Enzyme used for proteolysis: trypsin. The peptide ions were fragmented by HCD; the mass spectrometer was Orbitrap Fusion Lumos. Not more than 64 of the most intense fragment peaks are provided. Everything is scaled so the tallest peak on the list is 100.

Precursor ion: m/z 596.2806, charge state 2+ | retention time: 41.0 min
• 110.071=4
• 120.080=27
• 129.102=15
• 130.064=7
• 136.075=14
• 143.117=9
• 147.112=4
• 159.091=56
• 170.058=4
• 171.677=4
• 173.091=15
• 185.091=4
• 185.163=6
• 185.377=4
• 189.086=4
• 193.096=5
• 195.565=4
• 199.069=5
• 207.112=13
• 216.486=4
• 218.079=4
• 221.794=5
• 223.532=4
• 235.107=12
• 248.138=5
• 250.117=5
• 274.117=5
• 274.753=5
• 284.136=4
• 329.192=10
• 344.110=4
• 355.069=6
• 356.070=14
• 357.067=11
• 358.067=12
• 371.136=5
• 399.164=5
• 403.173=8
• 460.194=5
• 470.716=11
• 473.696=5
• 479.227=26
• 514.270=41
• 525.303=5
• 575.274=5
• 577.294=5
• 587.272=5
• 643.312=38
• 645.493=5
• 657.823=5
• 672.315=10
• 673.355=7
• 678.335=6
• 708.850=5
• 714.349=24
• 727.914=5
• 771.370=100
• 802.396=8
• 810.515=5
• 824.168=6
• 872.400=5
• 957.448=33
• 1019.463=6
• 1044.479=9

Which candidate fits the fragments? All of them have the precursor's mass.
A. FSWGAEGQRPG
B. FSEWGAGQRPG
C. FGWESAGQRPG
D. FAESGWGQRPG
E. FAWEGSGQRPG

(A)

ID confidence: almost certain
Matched peaks:
F immonium: 120.080
W immonium: 159.091
y2: 173.091
a2: 207.112
b2: 235.107
internal-SW: 274.117
y3: 329.192
b3-H2O: 403.173
b4-H2O: 460.194
y9-NH3++: 470.716
y9++: 479.227
y5: 514.270
precursor-H2O++: 587.272
y6: 643.312
y7: 714.349
y8: 771.370
y9: 957.448
b9: 1019.463
y10: 1044.479